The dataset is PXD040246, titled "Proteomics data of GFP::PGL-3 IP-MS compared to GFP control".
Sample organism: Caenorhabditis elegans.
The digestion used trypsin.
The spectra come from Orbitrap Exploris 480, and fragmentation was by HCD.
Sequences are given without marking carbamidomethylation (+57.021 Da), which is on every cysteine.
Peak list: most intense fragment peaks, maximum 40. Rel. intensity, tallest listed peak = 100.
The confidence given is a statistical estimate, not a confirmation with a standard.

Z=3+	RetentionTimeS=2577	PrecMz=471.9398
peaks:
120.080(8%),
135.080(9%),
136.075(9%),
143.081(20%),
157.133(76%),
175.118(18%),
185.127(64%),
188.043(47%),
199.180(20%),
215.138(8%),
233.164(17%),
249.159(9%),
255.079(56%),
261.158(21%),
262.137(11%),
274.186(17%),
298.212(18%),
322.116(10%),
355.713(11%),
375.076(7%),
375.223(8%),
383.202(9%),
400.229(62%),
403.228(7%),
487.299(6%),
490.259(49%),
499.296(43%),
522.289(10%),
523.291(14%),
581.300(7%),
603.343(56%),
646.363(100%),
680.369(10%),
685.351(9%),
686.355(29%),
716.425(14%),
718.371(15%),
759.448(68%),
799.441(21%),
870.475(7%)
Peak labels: a2 157.133, y1 175.118, b2 185.127, y2 274.186, y3 403.228, y4 490.259, b6-H2O 581.300, y5 603.343, b7-H2O 680.369, y6 716.425
Sequences that fit:
#1 ALQQASVIISEVR	0.99
Chemical formula: C61H108N18O20 | Monoisotopic mass: 1412.7987 Da | Intensity explained: 32% | Backbone bonds with an ion: 7 of 12 | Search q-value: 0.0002 | Observed mass: 1412.798 Da